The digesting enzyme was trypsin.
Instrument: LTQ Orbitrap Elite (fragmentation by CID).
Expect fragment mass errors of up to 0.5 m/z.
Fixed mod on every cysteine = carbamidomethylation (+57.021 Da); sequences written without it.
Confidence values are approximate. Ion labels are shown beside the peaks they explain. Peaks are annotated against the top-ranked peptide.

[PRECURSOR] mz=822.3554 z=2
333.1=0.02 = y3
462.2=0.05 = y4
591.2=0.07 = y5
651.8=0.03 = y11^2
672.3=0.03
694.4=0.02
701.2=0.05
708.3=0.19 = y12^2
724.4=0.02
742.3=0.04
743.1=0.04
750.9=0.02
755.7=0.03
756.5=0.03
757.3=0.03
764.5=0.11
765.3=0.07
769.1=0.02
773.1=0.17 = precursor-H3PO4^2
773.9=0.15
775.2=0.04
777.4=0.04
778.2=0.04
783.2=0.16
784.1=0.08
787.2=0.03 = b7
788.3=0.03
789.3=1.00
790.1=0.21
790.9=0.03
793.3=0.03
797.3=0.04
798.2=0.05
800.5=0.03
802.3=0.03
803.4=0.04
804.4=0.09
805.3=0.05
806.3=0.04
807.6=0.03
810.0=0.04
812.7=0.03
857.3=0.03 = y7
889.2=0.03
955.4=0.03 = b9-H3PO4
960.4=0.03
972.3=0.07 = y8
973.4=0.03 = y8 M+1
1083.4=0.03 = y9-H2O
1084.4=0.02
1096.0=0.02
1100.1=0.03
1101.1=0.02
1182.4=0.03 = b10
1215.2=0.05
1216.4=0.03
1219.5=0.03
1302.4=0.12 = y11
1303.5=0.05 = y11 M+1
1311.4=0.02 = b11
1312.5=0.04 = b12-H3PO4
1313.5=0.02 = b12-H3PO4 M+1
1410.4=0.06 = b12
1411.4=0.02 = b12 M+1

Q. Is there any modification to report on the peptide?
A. Yes, this peptide carries phosphorylation on S8.

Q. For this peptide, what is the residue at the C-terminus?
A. Lysine, symbol K.

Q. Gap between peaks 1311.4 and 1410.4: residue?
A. Here the gap is 99.0, a match for valine (V) with its residue mass of 99.1.

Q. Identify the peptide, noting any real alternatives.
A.
1. DLLSNEDS[Phospho]VEEVSK: 99%